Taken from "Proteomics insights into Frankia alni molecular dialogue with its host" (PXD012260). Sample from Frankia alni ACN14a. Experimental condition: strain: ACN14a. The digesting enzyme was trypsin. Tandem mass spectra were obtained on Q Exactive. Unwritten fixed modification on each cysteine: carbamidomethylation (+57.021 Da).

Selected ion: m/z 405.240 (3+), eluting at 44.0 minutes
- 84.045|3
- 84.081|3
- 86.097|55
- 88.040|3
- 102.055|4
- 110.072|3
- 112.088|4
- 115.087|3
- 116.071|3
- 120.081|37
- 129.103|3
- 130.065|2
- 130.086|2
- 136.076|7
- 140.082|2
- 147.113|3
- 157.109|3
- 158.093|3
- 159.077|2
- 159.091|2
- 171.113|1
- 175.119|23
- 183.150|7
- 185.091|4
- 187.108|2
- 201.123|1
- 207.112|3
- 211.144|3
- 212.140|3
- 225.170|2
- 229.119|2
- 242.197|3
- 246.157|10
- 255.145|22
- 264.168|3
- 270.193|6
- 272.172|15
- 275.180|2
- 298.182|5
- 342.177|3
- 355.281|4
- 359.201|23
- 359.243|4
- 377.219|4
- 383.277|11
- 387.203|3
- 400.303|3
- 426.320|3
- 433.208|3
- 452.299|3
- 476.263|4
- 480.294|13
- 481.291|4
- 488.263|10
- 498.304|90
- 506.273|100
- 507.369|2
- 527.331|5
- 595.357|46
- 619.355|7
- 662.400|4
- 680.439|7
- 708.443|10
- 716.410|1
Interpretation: RILDPLFSPR
Match confidence: secure, 99%
PTMs: none; Formula: C56H92N16O14; Calculated mass: 1212.6979 Da; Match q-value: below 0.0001; Protein: Camphor 5-monooxygenase (P450cam) (FRAAL3826, Q0RJ44); Protein positions: 106-115; Order not shown by the fragments: R1-I2
Labelled peaks: imm(L/I) (86.10); imm(D) (88.04); imm(R-NH3) (112.09); imm(F) (120.08); y1-H2O (157.11); y1-NH3 (158.09); y1 (175.12); internal PL-CO (183.15); internal SP (185.09); internal LD-CO (201.12); internal PL (211.14); internal LD (229.12); a2 (242.20); y2-NH3 (255.15); b2 (270.19); y2 (272.17); b5^2+ (298.18); y3-NH3 (342.18); a3 (355.28); y3 (359.20); b3 (383.28); b4-H2O (480.29); y4-H2O (488.26); b4 (498.30); y4 (506.27); b5 (595.36); y5 (619.36); b6 (708.44); y6 (716.41)